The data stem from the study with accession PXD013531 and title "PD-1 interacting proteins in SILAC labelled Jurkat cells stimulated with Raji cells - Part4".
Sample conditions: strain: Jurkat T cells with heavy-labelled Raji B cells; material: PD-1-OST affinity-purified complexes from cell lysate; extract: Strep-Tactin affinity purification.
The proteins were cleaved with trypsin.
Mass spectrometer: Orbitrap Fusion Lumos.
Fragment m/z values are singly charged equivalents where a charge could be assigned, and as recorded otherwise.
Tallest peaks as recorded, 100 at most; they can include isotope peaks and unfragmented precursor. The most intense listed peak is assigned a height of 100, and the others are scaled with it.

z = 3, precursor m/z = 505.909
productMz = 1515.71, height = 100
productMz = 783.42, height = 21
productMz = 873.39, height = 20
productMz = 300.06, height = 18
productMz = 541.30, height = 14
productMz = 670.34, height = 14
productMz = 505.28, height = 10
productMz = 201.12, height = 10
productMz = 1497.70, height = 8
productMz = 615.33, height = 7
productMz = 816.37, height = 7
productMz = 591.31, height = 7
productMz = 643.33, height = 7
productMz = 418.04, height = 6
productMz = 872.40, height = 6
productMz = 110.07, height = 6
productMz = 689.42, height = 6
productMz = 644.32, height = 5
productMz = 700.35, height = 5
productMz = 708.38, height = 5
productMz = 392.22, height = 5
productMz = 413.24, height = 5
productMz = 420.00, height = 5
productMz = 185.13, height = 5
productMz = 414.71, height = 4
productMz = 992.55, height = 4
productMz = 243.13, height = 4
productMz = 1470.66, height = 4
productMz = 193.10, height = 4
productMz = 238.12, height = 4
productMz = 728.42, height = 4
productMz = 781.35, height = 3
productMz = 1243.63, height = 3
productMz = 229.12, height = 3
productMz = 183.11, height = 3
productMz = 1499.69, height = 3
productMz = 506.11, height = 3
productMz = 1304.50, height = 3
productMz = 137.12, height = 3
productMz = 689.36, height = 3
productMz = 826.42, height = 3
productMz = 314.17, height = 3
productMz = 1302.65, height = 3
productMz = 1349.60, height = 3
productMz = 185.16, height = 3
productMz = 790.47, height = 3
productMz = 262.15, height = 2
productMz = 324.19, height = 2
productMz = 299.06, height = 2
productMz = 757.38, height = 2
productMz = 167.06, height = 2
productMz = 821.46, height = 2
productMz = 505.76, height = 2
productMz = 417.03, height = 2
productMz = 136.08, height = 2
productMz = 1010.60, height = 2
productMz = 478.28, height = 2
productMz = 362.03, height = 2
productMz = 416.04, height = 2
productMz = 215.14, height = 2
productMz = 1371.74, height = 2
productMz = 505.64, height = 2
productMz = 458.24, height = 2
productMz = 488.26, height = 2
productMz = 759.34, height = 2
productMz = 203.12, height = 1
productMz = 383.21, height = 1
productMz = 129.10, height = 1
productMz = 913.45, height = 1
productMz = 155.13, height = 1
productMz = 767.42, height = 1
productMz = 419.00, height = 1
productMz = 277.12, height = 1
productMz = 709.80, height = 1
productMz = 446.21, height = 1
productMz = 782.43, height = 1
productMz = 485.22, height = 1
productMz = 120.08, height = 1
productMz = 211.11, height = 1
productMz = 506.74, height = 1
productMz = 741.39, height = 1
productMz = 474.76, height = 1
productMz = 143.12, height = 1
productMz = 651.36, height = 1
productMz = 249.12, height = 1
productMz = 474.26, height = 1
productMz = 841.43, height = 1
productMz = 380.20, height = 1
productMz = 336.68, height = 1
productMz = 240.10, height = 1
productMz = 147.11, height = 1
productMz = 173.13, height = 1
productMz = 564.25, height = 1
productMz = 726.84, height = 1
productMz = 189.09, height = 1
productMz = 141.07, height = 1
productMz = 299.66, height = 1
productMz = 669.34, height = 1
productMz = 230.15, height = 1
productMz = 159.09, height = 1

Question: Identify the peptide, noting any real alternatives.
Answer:
1) R[Label:13C(6)15N(4)]PGGQHGGDWSWR[Label:13C(6)15N(4)] | 0.99

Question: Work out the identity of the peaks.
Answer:
- y1, 185.13
- y3, 458.24
- y4, 644.32
- y5, 759.34
- y6, 816.37
- y7, 873.39
- y12, 1349.60
- b6, 643.33
- b7, 700.35
- b8, 757.38
- b9, 872.40
- b5-H2O, 488.26
- b11-H2O²⁺, 564.25
- a6, 615.33
- precursor, 1515.71
- Imm-H, 110.07
- Imm-W, 159.09